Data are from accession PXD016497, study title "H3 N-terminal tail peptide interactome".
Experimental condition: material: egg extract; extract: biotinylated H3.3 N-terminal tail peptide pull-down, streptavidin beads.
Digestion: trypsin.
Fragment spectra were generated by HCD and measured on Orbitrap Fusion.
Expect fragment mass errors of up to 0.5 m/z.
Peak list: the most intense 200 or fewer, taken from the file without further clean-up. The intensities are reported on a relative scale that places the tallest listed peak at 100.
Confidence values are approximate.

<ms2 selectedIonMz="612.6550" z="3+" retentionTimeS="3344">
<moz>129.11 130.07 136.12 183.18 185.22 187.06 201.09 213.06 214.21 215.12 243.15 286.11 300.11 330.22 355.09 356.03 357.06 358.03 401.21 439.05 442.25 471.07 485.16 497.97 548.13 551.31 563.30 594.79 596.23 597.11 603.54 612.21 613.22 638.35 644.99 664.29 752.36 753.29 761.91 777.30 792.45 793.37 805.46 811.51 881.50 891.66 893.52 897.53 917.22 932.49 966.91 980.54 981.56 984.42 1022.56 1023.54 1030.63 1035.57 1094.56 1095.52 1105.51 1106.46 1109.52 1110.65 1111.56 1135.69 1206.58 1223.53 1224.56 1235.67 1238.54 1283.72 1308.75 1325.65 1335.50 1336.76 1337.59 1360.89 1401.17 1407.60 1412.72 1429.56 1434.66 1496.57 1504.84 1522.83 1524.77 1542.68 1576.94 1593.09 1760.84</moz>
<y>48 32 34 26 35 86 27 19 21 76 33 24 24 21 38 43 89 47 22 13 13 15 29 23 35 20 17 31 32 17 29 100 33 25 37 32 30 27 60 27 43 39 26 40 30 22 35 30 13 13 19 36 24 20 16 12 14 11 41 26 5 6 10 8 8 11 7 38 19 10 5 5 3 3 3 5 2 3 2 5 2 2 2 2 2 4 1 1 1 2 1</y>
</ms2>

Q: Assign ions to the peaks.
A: y4 at 563.30 | y5 at 664.29 | y7 at 792.45 | y8 at 893.52 | y9 at 980.54 | y10 at 1094.56 | y10^2 at 548.13 | y11 at 1223.53 | y12 at 1336.76 | y13 at 1407.60 | y14 at 1522.83 | y14^2 at 761.91 | y15^2 at 811.51 | b2 at 215.12 | b11^2 at 551.31 | y1-H2O at 129.11 | y11-NH3 at 1206.58 | y14-H2O at 1504.84 | a2 at 187.06 | a3 at 286.11 | a4 at 401.21 | y9 M+1 at 981.56 | y10 M+1 at 1095.52 | y11 M+1 at 1224.56 | y12 M+1 at 1337.59

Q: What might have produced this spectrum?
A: VDVDALENSTGATFIRK
Confidence in the match: 99%
Next best: none found

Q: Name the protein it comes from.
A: Signal recognition particle subunit SRP72 (srp72.S, Q6GNA6), residues 517 to 533.

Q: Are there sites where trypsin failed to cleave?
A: 1, C-terminal to R16.